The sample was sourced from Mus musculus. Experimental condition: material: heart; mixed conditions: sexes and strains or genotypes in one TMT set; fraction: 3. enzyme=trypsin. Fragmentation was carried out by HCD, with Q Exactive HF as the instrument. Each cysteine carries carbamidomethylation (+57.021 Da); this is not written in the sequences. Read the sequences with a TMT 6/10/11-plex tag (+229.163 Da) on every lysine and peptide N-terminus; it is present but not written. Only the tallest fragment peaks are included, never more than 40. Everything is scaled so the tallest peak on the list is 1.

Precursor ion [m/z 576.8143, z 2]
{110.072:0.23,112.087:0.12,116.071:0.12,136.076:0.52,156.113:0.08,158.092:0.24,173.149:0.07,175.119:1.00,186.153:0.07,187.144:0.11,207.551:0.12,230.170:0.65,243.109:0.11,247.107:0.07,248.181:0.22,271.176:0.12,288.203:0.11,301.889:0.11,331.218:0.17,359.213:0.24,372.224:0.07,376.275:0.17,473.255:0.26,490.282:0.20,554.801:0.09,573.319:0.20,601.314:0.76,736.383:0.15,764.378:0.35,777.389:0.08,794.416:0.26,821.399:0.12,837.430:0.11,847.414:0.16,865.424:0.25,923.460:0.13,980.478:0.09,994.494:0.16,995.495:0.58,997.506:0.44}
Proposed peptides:
- ENQYTLR (0.99)
Mods: only the fixed ones | Elemental formula: C47[13C]4H82N13[15N]O16 | Error: +0.2 ppm | Matched intensity: 65% | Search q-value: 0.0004 | Source protein: Laminin subunit alpha-4 (Lama4, P97927) | Protein's organism: Mus musculus | Residues whose order the peaks leave open: none
Labelled peaks: 112.087 (imm R-NH3); 136.076 (imm Y); 158.092 (y1-NH3); 175.119 (y1); 230.170 (intact tag); 243.109 (internal NQ); 271.176 (y2-NH3); 288.203 (y2); 331.218 (a1); 359.213 (b1); 372.224 (y3-NH3); 473.255 (b2); 573.319 (a3); 601.314 (b3); 736.383 (a4); 764.378 (b4); 777.389 (y6-NH3); 794.416 (y6); 837.430 (a5); 847.414 (b5-H2O); 865.424 (b5)